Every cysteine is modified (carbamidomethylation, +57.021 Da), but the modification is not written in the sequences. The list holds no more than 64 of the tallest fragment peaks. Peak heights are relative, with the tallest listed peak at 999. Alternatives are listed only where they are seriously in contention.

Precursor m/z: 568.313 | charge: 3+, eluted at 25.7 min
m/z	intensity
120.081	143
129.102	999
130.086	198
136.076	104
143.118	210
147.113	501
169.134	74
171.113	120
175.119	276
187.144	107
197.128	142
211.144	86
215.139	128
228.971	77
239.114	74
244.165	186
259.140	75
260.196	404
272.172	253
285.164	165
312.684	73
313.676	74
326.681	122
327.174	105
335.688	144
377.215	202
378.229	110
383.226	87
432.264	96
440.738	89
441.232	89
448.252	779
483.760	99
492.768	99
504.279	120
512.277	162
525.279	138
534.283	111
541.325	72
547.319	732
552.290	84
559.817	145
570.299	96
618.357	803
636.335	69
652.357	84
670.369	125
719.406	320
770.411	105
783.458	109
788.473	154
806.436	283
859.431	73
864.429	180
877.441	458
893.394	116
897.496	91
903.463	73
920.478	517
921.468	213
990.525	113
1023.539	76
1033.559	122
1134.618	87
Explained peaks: y1+ +R at 175.119, y3+ +TT at 377.215, y4+ +A at 448.252, y5+ +V at 547.319, y6+ +A at 618.357, y7+ +T at 719.406, y8+ +S at 806.436, y9+ +N at 920.478, y10+ +L at 1033.559, y11+ +T at 1134.618, y12++ +H at 636.335, b4+ at 432.264, b5++ +H at 285.164, b6+ +T at 670.369, b6++ at 335.688, b7+ +L at 783.458, b8+ +N at 897.496, b9++ +S at 492.768, y2-NH3+ at 259.140, y9-NH3+ at 903.463, b5-NH3+ at 552.290, b6-H2O+ at 652.357, b6-H2O++ at 326.681, b6-NH3++ at 327.174, b7-H2O++ at 383.226, b8-NH3++ at 440.738, b9-H2O++ at 483.760, b10-H2O++ at 534.283, b11-NH3++ at 570.299, int AV-CO at 143.118, int AV at 171.113, int TL-CO at 187.144, int TL-H2O at 197.128, int TL at 215.139, int HT at 239.114, immonium F at 120.081
Match: KGFVHTLNSTAVATTR 99%
Chemical formula: C74H123N23O23; Bonds covered: 11 of 15

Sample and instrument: Sample details: organism: Metallosphaera javensis and Candidatus Micrarchaeota ARM-1; material: whole cells; treatment: co-culture with symbiont ARM-1. Proteolysis was carried out with trypsin. Run on Orbitrap Exploris 480, fragmented with HCD.